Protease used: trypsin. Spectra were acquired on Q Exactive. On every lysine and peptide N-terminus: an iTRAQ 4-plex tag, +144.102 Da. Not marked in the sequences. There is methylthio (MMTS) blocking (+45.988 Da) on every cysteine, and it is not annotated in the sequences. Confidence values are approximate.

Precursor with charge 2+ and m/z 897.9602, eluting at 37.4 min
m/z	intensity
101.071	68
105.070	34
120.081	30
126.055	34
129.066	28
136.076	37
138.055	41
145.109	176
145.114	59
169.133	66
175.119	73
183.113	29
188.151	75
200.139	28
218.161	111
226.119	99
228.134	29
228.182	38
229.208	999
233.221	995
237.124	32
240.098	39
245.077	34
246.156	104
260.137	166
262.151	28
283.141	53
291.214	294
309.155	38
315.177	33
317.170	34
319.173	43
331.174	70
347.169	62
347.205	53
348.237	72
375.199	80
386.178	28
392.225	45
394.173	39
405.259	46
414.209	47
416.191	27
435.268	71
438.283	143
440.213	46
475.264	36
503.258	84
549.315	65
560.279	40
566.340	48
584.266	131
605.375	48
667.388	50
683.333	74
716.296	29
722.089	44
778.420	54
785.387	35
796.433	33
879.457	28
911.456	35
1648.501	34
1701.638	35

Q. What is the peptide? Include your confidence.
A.
1. TEQGPQVDETQFK (firm, 99%)

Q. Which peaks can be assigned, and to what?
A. 291.214 y1, 438.283 y2, 566.340 y3, 667.388 y4, 796.433 y5, 911.456 y6, 246.156 b1, 375.199 b2, 503.258 b3, 560.279 b4, 785.387 b6, 549.315 y3-NH3, 778.420 y5-H2O, 218.161 a1, 347.205 a2, 475.264 a3, 283.141 internal QGP, 440.213 internal PQVD, 101.071 immonium Q, 120.081 immonium F, 145.109 whole tag

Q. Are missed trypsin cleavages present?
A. Zero.

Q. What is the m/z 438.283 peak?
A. mz=438.283; ion=y2; description=the last 2 residues (FK), charge 1+